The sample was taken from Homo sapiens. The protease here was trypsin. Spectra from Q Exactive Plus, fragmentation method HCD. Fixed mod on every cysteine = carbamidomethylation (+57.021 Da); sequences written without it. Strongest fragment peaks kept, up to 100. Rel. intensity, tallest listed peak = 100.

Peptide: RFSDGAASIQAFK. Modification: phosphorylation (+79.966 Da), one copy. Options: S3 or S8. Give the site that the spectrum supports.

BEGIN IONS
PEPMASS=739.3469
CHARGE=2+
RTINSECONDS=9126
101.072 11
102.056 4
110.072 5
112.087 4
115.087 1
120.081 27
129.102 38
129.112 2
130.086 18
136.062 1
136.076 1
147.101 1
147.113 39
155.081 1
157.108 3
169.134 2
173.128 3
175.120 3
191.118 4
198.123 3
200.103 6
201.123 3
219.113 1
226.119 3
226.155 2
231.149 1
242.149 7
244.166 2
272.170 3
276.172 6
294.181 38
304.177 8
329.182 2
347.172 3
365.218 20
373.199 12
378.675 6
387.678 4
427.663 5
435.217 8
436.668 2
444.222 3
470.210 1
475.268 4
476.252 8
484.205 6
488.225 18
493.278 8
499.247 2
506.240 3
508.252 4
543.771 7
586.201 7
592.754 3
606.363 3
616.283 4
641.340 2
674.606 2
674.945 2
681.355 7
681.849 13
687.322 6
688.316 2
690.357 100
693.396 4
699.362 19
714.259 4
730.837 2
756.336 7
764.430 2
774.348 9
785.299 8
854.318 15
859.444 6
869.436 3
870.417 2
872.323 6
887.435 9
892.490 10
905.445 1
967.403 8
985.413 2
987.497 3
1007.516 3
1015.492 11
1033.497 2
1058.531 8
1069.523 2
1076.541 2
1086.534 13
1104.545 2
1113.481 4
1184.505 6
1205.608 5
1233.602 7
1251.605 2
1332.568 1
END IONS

Take b4 at 586.201, b7 at 785.299 and y9 at 892.490: this evidence fits S3 and not S8. The site is S3, and the peptide is written RFS[Phospho]DGAASIQAFK.

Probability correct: 99%
Labelled peaks:
- 690.36: parent-98^2
- 147.11: y1
- 294.18: y2
- 129.10: y1-18
- 120.08: imm(F)
- 365.22: y3
- 488.23: b4-98
- 130.09: y1-17
- 854.32: b8-18
- 1086.53: b11-98
- 373.20: b3-98
- 101.07: imm(Q)
- 1015.49: b10-98
- 892.49: y9
- 887.44: b9-98
- 774.35: b8-98
- 493.28: y4
- 304.18: b2
- 476.25: y4-17
- 967.40: b9-18
- 785.30: b7
- 543.77: b11-98^2
- 586.20: b4
- 242.15: internal IQ
- 1233.60: b12-98
- 276.17: y2-18
- 200.10: internal QA
- 687.32: b7-98
- 484.21: b9-18^2
- 1184.51: b11
- 872.32: b8
- 427.66: b8-18^2
- 714.26: b6
- 508.25: b10-98^2
- 693.40: y6
- 1113.48: b10
- 475.27: y4-18
- 191.12: internal AF-28
- 616.28: b6-98
- 112.09: imm(R-17)
- 387.68: b8-98^2
- 592.75: b11^2
- 444.22: b9-98^2
- 347.17: internal QAF
- 173.13: internal SI-28
- 201.12: internal SI
- 606.36: y5
- 1007.52: y10
- 985.41: b9
- 436.67: b8^2
- 329.18: internal SIQ
- 730.84: parent-17^2
- 764.43: y7
- 1076.54: y11-98
- 129.11: a1
- 219.11: internal AF